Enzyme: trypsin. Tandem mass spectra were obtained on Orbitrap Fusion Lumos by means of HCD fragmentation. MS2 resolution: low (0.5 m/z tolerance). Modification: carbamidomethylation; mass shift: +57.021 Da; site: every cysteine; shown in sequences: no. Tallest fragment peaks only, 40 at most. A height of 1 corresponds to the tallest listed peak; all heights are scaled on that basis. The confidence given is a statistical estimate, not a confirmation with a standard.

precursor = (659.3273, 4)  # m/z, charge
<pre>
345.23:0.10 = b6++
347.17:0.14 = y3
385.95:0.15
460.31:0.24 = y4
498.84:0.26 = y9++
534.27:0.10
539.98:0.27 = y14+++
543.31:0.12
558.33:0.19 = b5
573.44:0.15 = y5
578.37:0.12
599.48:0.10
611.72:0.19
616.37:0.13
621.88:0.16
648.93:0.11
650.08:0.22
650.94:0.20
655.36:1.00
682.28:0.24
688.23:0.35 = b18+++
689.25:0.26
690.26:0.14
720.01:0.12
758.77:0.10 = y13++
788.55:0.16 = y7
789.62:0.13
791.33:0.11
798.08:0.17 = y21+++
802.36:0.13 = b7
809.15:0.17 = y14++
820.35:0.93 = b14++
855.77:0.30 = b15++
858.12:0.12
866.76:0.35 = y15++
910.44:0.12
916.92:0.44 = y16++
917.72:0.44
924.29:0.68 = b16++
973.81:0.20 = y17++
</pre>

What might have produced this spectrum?
SRPGCMITDTTFRDAHQSLLATR, very high, 99%

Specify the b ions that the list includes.
b5, b6, b7, b14, b15, b16 and b18.